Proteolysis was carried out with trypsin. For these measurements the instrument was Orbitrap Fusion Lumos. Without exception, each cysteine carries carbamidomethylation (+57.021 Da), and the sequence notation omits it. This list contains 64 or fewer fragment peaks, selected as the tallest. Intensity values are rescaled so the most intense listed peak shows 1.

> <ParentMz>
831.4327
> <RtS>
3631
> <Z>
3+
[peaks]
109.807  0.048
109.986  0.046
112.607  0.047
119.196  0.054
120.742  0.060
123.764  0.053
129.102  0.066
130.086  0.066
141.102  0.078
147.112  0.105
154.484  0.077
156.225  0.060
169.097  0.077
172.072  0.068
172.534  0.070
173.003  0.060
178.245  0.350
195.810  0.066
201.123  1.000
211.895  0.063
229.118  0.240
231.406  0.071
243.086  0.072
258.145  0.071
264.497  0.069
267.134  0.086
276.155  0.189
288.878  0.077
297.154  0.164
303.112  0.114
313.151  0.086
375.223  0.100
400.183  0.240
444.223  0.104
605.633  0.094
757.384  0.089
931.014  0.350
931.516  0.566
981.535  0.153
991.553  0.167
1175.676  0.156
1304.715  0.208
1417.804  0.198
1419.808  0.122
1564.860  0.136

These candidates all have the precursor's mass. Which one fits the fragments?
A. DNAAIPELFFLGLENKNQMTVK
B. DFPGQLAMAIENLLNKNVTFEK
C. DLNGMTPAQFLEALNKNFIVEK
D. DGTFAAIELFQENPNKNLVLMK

Answer: C
Matching the b and y ions to the spectrum gives 1 for A, 2 for B, 12 for C and 1 for D.

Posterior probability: 0.99
Identified fragments:
201.123 a2
931.516 y16^2 13C
931.014 y16^2
229.118 b2
400.183 b4
1304.715 y11
1417.804 y12
276.155 y2
991.553 y8
297.154 internal PAQ
1175.676 y10
981.535 y17^2
1564.860 y13
303.112 internal NGM
147.112 y1
444.223 internal PAQF
375.223 y3
141.102 internal PA-CO
169.097 internal PA
258.145 y2-H2O
172.072 internal NG
130.086 y1-NH3
129.102 y1-H2O